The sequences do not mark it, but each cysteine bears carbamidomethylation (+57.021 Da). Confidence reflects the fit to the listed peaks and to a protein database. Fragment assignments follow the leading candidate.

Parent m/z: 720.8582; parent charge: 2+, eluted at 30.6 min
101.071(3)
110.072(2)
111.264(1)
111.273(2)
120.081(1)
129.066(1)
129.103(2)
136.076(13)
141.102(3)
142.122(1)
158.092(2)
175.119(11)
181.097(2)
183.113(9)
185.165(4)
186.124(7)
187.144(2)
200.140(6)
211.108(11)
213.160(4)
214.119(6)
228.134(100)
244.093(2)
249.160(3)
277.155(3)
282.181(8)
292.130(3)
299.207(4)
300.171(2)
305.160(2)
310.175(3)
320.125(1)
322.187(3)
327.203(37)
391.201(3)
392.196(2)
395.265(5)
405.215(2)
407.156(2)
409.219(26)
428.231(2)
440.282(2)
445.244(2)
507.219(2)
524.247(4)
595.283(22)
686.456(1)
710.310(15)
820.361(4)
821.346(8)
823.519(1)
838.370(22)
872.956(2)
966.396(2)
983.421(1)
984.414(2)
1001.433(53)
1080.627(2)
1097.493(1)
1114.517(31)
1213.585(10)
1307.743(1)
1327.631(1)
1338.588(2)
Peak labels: y1 = 175.12; y2 = 322.19; y3 = 409.22; y4 = 524.25; y5 = 595.28; y6 = 710.31; y7 = 838.37; y8 = 1001.43; y9 = 1114.52; y10 = 1213.59; y11 = 1327.63; b2 = 228.13; b3 = 327.20; b4 = 440.28; y1-NH3 = 158.09; y2-NH3 = 305.16; y3-NH3 = 392.20; y4-NH3 = 507.22; y7-H2O = 820.36; y7-NH3 = 821.35; y8-H2O = 983.42; y8-NH3 = 984.41; y9-NH3 = 1097.49; b2-NH3 = 211.11; b3-NH3 = 310.18; a2 = 200.14; a3 = 299.21; internal VL-CO = 185.17; internal NV-CO = 186.12; internal VL = 213.16; internal NV = 214.12; internal QD = 244.09; internal LY-CO = 249.16; internal LY = 277.16; internal YQ = 292.13; internal LYQ = 405.22; internal YQD = 407.16; immonium Q = 101.07; immonium F = 120.08; immonium Y = 136.08
Best candidate: LNVLYQDADSFR
Probability correct: 99%
Modified residues: none; Formula: C64H97N17O21; Calculated monoisotopic mass: 1439.7045 Da; Precursor error: -1.8 ppm; Share of listed intensity explained: 88%; Order taken from the database: none

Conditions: The sample was sourced from Methylomonas sp. The sample: strain: DH-1; material: cells; medium: nitrate mineral salts medium with 20% methane. Peptides were generated by digestion with trypsin. The spectra come from Q Exactive Plus, and fragmentation was by HCD.